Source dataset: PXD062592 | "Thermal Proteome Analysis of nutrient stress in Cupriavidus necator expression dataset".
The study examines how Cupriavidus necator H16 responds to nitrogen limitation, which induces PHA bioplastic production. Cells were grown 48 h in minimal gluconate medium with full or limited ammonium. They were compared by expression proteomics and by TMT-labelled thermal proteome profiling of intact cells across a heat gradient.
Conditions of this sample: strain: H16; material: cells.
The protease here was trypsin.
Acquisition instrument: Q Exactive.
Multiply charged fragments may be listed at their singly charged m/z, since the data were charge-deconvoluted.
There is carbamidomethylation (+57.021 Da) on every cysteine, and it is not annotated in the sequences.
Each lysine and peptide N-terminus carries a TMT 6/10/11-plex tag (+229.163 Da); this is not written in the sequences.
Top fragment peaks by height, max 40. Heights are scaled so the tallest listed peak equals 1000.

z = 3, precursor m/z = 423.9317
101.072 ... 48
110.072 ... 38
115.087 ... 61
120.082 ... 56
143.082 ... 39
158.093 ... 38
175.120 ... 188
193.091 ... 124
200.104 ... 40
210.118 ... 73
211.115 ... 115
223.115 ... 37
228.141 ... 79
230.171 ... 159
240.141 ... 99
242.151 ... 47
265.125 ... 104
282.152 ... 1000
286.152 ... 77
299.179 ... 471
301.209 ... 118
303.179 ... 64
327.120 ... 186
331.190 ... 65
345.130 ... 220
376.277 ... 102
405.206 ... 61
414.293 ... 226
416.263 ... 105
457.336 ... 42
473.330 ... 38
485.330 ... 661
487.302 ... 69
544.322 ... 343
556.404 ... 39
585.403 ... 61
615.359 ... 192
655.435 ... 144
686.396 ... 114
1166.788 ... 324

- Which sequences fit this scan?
  ALAVAAGALQR
Reliability: 0.99
Other possibilities: none

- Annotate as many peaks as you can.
  m/z 485.330: b3
m/z 544.322: y5
m/z 414.293: b2
m/z 615.359: y6
m/z 175.120: y1
m/z 230.171: intact tag
m/z 655.435: b5
m/z 301.209: b1
m/z 686.396: y7
m/z 416.263: y3
m/z 286.152: y2-NH3
m/z 487.302: y4
m/z 303.179: y2
m/z 101.072: immonium Q
m/z 242.151: internal-AVA
m/z 457.336: a3
m/z 200.104: internal-AAG
m/z 158.093: y1-NH3

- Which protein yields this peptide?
  GTP cyclohydrolase (H16_B1597, Q0K0U2), residues 58 to 68.

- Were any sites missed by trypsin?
  No.

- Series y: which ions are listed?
  y1, y2, y3, y4, y5, y6 and y7.

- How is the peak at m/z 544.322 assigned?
  m/z 544.322 corresponds to y5, i.e. the last 5 residues (GALQR), charge 1+.